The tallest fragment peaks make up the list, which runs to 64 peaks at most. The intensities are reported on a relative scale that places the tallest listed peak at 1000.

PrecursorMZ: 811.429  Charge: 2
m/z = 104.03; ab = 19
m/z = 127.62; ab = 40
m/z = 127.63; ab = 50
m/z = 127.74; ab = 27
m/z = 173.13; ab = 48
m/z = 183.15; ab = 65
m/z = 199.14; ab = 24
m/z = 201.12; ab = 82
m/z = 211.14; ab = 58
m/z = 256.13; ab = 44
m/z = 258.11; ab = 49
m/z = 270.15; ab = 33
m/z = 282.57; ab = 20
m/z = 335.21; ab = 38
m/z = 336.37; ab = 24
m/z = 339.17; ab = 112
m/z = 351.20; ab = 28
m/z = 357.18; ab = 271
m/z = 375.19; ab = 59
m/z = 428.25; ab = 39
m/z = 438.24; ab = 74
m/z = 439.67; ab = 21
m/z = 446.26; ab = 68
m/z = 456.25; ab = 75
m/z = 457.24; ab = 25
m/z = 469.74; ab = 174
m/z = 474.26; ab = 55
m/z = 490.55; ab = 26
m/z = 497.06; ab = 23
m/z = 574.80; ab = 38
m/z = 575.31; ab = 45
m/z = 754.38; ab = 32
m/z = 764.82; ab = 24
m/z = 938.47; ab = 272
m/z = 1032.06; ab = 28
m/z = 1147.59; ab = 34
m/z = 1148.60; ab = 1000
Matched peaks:
mz,ion
1148.60,y12
938.47,y10
357.18,b4-H2O
469.74,y10 2+
201.12,b2
456.25,b5-H2O
446.26,a5
183.15,internal-PL-CO
375.19,b4
211.14,internal-PL
474.26,b5
173.13,a2
575.31,y12 2+ iso1
335.21,y3
574.80,y12 2+
270.15,b3-H2O
754.38,y8
Proposed sequence: VTSSVPLPSGSTSSPGR(+6.02) - 90%
Calculated monoisotopic mass: 1620.8414 Da
Matched intensity: 77%
Protein's organism: Homo sapiens
Neutral mass: 1620.843 Da

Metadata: The sample was prepared from Homo sapiens. Sample details: strain: SNU-16; material: cells; health: stomach cancer; fraction: fraction 6. Digestion of the proteins employed trypsin. Instrument: Q Exactive; fragmentation: HCD.